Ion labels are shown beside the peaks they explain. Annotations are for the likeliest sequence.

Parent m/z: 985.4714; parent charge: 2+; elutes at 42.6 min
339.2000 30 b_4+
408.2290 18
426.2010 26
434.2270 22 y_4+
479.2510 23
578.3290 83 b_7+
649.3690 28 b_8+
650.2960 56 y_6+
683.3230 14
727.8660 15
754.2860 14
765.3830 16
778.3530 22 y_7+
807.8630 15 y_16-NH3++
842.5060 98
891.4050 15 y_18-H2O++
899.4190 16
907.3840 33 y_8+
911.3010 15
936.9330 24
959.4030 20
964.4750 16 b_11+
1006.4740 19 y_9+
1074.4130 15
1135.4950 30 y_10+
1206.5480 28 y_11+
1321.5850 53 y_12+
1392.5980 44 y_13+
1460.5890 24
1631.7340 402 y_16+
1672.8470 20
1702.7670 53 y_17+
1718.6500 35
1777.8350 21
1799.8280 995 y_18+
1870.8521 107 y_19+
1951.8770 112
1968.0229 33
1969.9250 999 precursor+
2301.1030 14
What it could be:
#1 VAPAPAAADAEVEQTDAESK (0.99)
Modifications: none; Matched intensity: 84%; Bonds covered: 13 of 19; Source protein: A-kinase anchor protein 8 (AKAP8, O43823); Neutral mass: 1968.928 Da

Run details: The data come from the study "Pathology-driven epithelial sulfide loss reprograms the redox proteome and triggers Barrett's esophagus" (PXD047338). Source organism: Homo sapiens. Experimental condition: material: esophageal biopsy. Digestion enzyme: trypsin. Data were collected on timsTOF Pro 2.